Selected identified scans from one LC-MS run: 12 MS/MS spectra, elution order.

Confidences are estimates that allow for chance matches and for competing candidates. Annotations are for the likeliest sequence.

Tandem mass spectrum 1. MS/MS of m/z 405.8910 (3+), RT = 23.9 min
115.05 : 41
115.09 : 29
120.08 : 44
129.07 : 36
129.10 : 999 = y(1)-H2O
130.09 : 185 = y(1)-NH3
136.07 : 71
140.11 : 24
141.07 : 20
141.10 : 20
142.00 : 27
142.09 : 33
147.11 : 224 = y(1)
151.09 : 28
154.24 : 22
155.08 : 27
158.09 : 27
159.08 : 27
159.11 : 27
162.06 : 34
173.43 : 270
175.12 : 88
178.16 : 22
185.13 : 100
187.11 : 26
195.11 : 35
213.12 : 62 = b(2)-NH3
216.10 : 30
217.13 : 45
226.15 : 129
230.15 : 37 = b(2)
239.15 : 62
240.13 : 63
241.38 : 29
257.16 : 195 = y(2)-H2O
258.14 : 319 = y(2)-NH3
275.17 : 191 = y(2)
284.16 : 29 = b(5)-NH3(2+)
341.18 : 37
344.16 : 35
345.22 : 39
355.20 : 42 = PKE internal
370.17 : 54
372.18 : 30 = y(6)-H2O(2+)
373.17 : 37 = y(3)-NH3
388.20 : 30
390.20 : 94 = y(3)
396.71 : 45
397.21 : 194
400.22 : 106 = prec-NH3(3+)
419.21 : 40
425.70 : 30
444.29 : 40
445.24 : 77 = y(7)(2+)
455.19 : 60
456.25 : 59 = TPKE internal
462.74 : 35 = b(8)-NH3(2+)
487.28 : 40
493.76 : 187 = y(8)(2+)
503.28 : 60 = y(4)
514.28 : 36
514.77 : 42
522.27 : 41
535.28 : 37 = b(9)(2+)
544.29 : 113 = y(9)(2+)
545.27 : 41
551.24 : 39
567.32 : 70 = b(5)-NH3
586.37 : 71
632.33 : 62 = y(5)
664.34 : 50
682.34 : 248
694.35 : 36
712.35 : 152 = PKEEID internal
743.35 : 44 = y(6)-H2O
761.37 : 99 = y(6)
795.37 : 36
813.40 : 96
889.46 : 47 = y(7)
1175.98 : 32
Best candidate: KTPKEEIDQK (0.99)
Precursor mass error: +0.4 ppm; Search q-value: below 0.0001; Precursor neutral mass: 1214.651 Da; Order taken from the database: none

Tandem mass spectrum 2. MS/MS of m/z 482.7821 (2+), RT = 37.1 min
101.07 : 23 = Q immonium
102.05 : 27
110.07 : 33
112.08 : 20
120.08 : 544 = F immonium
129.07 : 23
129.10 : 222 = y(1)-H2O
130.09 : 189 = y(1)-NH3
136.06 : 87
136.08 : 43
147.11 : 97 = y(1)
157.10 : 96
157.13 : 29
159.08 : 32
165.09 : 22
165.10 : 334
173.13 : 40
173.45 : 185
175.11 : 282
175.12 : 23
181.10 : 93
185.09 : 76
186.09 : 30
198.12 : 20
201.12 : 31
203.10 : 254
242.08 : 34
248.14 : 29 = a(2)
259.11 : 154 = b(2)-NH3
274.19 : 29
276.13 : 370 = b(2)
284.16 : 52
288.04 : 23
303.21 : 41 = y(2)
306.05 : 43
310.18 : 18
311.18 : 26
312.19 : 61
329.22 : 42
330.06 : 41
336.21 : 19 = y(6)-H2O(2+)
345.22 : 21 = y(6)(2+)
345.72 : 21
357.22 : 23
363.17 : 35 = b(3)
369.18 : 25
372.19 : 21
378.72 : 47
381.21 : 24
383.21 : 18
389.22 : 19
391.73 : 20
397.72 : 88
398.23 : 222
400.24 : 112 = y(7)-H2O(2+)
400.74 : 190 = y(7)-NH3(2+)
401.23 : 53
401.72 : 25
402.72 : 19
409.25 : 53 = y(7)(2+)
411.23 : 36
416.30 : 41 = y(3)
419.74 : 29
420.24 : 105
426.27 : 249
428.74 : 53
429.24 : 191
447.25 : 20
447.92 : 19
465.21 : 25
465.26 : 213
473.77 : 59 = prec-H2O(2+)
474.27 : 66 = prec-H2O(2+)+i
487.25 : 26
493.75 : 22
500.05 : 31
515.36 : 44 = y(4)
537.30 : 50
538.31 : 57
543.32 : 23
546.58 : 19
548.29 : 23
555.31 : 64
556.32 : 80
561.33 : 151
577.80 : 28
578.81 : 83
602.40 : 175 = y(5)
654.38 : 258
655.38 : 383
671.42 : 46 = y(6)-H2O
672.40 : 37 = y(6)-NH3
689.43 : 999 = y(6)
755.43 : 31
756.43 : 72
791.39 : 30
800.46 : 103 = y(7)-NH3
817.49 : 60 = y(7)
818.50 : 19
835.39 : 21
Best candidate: FQSSVIRK (0.99)
Precursor mass error: -0.5 ppm; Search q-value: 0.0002; Precursor neutral mass: 963.550 Da; Order taken from the database: none

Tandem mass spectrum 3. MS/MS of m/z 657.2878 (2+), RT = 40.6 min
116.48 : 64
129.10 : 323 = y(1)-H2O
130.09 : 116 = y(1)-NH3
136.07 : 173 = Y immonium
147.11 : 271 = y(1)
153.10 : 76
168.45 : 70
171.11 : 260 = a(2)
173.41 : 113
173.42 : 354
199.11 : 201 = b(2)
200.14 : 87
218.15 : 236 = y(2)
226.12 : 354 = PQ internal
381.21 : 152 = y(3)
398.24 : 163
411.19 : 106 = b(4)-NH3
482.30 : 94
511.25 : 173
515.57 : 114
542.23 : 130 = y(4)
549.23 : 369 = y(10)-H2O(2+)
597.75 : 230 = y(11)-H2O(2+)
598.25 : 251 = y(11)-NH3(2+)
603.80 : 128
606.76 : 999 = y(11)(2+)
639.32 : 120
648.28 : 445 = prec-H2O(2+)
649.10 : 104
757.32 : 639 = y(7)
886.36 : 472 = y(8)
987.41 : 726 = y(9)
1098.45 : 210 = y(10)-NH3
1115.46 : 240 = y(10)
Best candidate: TPQTEGGTC[+58.0055]YAK (0.90)
Precursor neutral mass: 1312.561 Da

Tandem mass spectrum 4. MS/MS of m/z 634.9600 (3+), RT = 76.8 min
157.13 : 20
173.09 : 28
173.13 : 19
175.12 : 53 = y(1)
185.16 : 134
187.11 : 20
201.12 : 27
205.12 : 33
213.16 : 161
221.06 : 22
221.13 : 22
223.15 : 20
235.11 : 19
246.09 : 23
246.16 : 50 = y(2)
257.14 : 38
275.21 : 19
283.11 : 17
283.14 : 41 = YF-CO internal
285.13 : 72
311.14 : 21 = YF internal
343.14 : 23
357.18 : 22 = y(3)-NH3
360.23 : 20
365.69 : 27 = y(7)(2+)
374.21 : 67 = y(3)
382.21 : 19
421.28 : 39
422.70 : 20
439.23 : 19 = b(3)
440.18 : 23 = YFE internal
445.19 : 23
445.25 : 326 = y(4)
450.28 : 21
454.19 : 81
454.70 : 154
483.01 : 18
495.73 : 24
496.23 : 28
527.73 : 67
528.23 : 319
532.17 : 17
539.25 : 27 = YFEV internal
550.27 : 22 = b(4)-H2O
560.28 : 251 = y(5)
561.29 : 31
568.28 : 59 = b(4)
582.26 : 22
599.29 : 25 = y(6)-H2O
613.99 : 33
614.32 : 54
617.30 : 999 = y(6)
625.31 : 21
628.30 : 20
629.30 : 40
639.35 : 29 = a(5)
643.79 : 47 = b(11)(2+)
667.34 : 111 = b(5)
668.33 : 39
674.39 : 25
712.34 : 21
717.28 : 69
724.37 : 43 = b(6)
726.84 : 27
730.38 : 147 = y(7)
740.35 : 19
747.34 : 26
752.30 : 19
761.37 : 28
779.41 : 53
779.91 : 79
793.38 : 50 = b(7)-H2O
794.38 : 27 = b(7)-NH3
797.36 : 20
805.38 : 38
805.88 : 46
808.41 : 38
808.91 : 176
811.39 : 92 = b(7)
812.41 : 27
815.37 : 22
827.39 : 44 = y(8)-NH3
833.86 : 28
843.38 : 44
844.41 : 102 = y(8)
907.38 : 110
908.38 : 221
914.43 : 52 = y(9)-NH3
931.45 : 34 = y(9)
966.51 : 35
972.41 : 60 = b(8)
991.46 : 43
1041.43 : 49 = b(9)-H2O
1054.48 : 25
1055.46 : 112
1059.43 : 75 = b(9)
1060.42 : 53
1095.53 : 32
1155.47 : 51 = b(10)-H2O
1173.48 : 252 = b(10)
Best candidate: KYFEVGSC[+58.0055]SNLGDAQAR (0.90)
Precursor neutral mass: 1901.858 Da

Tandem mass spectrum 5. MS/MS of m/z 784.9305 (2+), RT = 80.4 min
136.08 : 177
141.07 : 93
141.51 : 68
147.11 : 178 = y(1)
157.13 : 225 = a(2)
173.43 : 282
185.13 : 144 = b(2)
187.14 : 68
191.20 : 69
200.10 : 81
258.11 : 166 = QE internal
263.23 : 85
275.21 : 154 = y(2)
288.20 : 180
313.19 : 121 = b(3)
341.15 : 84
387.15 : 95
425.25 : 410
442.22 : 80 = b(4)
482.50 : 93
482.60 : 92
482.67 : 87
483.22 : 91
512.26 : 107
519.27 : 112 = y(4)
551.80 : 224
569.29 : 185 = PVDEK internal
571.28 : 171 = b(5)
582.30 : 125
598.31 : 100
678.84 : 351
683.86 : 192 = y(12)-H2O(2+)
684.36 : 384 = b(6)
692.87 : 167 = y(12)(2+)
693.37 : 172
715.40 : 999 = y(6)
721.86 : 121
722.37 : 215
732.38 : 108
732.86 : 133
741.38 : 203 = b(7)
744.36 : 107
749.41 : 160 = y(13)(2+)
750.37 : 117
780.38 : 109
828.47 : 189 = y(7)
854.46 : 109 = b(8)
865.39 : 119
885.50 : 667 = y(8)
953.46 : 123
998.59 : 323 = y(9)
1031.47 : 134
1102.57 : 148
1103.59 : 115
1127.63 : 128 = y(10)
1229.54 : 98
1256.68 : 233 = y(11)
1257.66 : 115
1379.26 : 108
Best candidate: ALQEELGLPVDEKK (0.99)
Precursor mass error: +0.5 ppm; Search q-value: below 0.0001; Precursor neutral mass: 1567.846 Da; Order taken from the database: P9-V10, D11-E12

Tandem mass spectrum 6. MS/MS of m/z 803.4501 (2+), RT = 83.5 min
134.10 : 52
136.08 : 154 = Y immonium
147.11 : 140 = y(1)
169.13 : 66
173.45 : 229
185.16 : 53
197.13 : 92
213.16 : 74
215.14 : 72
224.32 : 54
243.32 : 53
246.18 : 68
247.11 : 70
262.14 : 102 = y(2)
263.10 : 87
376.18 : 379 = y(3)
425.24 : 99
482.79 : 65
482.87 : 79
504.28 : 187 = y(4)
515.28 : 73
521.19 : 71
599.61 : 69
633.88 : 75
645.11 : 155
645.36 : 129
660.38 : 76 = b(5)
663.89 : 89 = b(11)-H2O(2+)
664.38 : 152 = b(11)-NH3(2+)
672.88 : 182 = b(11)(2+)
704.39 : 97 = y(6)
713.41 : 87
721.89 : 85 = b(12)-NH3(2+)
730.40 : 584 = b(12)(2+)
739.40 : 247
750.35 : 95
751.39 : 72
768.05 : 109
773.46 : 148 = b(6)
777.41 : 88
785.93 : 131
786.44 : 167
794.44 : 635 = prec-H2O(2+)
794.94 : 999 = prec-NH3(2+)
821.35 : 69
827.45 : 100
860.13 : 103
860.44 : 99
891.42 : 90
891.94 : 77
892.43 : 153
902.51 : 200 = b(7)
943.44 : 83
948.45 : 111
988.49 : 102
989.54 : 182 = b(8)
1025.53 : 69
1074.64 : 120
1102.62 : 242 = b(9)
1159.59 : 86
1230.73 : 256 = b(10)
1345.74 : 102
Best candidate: RYNLLLESLKNDK (0.99)
Precursor mass error: -1.8 ppm; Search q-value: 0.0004; Precursor neutral mass: 1604.886 Da; Order taken from the database: R1-L5

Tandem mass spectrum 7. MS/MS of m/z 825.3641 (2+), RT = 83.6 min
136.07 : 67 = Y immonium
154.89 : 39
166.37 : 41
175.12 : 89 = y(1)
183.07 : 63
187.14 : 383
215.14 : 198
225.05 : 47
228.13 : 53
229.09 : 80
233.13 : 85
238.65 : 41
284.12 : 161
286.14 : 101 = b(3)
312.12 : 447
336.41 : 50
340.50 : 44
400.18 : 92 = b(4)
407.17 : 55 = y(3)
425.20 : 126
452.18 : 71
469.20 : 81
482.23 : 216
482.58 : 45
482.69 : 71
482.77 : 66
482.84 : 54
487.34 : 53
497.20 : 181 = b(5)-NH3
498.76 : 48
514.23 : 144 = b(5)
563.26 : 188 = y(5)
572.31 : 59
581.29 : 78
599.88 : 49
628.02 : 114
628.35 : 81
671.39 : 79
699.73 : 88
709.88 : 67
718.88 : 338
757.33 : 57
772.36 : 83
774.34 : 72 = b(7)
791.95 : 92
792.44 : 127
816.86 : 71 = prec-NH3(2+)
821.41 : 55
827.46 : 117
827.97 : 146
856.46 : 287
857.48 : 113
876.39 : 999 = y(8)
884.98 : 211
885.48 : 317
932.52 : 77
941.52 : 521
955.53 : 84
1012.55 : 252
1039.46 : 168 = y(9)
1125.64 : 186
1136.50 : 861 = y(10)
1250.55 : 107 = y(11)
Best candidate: DGLNNPYPTDGVC[+58.0055]AR (0.90)
Precursor neutral mass: 1648.714 Da

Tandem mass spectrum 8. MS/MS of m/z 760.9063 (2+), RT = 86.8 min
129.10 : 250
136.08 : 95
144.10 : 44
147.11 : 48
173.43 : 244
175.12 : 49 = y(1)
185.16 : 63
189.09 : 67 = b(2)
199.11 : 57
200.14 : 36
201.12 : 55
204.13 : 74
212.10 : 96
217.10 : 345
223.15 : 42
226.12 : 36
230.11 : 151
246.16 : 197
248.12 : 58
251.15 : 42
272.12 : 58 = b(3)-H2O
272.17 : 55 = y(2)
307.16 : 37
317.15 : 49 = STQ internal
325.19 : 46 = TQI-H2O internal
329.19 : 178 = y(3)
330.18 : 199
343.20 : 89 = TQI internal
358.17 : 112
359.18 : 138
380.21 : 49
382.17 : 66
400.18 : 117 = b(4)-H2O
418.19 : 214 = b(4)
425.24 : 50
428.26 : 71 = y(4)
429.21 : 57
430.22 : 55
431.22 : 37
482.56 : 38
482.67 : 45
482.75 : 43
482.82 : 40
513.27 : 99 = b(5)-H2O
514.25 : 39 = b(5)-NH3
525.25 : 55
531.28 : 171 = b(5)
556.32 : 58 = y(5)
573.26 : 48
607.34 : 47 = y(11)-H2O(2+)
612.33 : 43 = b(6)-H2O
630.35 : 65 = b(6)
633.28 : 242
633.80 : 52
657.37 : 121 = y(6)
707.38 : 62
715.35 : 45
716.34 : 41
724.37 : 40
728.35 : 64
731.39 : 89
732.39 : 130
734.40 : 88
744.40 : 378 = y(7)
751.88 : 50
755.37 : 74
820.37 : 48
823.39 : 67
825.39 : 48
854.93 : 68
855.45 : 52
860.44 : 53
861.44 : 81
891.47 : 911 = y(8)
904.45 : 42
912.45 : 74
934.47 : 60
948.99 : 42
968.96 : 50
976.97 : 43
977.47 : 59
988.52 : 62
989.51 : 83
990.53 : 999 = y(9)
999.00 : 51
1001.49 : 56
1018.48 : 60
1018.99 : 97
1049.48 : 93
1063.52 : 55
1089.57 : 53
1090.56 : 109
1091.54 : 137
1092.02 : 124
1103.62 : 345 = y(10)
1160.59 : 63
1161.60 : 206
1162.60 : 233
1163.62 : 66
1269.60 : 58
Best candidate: TSTQIVFSTQVGPR (0.99)
Precursor mass error: -0.9 ppm; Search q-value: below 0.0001; Precursor neutral mass: 1519.798 Da; Order taken from the database: T1-S2, T3-Q4

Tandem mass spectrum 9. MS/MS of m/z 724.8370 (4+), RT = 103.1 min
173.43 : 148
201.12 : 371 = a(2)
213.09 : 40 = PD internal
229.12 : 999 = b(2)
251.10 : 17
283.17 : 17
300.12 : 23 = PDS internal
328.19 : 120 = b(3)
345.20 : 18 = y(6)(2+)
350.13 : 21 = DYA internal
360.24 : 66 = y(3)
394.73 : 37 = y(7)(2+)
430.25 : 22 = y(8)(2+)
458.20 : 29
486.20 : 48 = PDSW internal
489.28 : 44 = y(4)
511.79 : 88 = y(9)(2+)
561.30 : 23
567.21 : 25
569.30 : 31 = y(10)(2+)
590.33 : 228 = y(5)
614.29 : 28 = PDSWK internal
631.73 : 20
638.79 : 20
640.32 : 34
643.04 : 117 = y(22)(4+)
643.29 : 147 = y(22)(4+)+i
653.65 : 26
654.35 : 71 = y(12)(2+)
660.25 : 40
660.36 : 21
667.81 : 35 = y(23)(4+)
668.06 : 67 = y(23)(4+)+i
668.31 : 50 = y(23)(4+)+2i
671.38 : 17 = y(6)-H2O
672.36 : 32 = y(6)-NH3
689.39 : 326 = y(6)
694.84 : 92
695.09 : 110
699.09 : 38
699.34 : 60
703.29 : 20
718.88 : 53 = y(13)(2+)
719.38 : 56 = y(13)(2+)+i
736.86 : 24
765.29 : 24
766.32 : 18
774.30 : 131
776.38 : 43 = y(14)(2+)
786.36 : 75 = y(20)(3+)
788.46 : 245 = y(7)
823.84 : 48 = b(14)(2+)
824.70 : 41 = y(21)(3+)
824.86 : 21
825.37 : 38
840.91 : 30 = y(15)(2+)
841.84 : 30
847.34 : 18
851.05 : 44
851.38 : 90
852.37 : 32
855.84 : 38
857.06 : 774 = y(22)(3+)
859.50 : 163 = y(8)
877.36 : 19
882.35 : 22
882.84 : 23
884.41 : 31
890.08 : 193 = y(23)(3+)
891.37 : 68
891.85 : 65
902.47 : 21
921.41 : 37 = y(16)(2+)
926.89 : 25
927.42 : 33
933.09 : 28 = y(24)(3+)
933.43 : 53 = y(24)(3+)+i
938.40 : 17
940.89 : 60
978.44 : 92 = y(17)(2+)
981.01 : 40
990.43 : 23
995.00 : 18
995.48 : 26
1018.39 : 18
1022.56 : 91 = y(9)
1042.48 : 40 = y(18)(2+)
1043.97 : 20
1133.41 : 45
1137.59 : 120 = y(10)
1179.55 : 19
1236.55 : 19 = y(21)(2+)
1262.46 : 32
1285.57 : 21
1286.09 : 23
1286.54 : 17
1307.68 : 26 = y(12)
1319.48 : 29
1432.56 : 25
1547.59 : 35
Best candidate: VEVPDSWKNC[+58.0055]EDEGLDYAVVTEGRK (0.90)
Precursor neutral mass: 2895.319 Da

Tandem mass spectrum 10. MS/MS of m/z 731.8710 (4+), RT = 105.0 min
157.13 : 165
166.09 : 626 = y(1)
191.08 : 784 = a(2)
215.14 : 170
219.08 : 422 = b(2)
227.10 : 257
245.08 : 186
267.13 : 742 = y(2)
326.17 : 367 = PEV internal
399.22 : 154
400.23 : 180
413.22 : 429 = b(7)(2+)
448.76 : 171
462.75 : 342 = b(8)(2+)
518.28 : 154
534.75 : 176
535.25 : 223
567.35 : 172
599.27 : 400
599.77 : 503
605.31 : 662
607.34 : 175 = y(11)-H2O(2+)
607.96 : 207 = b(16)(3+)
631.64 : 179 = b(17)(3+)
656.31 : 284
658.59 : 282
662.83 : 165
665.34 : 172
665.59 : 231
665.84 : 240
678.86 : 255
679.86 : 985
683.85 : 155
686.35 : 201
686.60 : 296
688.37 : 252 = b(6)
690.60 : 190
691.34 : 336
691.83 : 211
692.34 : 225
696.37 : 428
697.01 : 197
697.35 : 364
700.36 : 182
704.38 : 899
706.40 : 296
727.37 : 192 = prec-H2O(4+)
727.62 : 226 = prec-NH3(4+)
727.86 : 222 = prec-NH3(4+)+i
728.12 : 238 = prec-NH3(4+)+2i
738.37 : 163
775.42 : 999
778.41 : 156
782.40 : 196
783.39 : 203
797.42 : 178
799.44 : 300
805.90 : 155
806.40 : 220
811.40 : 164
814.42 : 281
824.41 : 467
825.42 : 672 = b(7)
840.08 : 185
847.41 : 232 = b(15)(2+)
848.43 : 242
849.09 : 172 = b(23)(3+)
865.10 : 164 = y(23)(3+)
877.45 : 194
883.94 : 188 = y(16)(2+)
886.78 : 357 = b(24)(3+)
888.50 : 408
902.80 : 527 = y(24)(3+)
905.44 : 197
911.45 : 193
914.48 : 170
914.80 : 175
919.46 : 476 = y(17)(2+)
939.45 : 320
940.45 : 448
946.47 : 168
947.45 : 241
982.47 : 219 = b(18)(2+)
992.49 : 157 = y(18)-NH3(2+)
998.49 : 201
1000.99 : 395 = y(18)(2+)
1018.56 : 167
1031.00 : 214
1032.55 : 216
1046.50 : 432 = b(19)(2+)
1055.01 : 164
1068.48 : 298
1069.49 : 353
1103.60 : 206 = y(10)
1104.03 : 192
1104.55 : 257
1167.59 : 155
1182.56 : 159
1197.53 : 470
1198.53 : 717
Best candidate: SMIDKLHVYAGPDHEQAAQKPEVLTF (0.99)
Precursor mass error: +0.4 ppm; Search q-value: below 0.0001; Precursor neutral mass: 2923.455 Da; Order taken from the database: S1-M2, D4-L6, G11-E15, K20-V23

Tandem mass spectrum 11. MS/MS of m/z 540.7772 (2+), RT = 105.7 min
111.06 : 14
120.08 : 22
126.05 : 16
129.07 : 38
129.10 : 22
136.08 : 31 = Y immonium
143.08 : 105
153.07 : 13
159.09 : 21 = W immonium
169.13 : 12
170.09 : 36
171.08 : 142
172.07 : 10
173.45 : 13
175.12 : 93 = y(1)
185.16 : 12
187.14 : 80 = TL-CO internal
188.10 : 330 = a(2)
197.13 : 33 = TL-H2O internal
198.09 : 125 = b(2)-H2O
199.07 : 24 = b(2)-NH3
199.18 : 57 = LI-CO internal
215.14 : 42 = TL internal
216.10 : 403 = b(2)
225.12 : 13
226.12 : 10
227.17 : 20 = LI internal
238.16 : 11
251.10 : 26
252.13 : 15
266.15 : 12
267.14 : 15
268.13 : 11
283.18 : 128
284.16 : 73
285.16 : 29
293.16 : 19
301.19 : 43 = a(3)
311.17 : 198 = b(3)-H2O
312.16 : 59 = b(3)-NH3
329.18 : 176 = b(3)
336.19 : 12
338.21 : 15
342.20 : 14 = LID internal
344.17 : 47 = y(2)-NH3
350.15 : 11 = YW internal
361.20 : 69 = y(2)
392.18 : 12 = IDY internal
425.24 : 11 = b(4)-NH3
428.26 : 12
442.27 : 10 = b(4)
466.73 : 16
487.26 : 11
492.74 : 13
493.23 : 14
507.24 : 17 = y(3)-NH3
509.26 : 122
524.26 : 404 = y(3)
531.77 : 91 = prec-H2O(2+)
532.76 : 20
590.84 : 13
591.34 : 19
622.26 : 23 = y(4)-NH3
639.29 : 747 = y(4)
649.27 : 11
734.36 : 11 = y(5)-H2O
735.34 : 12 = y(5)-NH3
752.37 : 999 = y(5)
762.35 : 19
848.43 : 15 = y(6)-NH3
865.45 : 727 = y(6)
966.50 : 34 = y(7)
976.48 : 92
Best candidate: NTLIDYWR (0.99)
Precursor mass error: -0.1 ppm; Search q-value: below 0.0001; Precursor neutral mass: 1079.540 Da; Order taken from the database: none

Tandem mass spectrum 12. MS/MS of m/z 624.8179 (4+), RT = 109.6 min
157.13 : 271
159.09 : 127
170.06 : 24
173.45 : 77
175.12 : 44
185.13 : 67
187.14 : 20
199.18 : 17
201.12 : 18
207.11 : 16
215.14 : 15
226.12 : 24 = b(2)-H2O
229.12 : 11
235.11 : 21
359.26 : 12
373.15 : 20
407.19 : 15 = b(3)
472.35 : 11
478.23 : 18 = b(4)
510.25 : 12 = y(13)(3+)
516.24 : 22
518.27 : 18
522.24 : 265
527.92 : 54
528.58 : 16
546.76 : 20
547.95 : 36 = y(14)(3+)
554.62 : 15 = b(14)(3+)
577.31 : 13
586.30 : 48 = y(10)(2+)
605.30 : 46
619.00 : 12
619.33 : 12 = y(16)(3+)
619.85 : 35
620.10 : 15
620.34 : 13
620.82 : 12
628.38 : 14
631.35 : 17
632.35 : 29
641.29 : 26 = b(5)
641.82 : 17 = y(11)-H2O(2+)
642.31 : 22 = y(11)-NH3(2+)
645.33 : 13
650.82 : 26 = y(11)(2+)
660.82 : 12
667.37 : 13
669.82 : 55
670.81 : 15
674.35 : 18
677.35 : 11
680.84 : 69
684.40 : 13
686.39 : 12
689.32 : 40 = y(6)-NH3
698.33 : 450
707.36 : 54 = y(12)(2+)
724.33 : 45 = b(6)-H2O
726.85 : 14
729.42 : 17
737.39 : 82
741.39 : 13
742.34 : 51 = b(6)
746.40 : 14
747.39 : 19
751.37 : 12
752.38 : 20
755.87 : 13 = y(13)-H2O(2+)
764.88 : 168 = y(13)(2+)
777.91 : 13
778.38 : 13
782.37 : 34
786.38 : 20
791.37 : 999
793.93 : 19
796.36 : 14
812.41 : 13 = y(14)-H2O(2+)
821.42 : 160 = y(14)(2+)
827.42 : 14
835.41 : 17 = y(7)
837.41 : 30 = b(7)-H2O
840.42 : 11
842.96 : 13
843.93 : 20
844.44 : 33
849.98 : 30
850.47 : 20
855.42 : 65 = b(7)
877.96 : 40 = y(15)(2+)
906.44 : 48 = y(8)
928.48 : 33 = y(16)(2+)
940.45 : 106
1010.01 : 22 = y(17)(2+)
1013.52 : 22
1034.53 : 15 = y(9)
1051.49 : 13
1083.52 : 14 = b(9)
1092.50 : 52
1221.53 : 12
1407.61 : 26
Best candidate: DKYAYTLLDLEHKAEESTIEK (0.99)
Precursor mass error: -0.3 ppm; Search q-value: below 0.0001; Precursor neutral mass: 2495.242 Da; Order taken from the database: D1-Y3, E15-K21

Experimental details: Sample details: material: cell lysate; treatment: vehicle (DMSO); time: 4 h. Protein cleavage by trypsin. What were the spectra measured on? Orbitrap Fusion.